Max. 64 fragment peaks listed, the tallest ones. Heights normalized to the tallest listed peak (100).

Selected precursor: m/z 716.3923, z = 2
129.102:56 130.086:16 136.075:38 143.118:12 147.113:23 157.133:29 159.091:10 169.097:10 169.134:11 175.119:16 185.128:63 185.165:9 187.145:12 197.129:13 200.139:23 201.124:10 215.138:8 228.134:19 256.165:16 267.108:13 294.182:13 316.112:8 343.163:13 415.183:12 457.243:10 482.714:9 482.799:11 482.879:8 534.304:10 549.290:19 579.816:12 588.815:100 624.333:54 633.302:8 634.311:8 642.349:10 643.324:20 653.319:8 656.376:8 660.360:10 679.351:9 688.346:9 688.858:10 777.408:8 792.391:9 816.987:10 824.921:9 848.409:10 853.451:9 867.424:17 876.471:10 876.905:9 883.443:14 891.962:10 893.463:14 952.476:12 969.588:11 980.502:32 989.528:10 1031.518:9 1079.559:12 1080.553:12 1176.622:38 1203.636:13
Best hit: LAAPVSHIWYFK, probability 0.99
Modified residues: none
Theoretical neutral mass: 1430.7711 Da
Precursor mass error: -0.7 ppm
Measured neutral mass: 1430.770 Da
Residues whose order the peaks leave open: L1-A2, H7-I8
Fragment assignments:
147.113,y1
294.182,y2
457.243,y3
643.324,y4
893.463,y6
980.502,y7
1079.559,y8
1176.622,y9
588.815,y9^2+
624.333,y10^2+
185.128,b2
256.165,b3
129.102,y1-18
130.086,y1-17
579.816,y9-18^2+
157.133,a2
169.097,int. AP
169.134,int. PV-28
197.129,int. PV
534.304,int. PVSHI
136.075,immonium Y
159.091,immonium W
1080.553,y8 isotope

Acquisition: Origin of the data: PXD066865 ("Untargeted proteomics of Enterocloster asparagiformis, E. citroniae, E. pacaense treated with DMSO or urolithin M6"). Sample details: material: cell lysate; treatment: vehicle (DMSO); time: 4 h. The digest was prepared with trypsin. Measured on Orbitrap Fusion.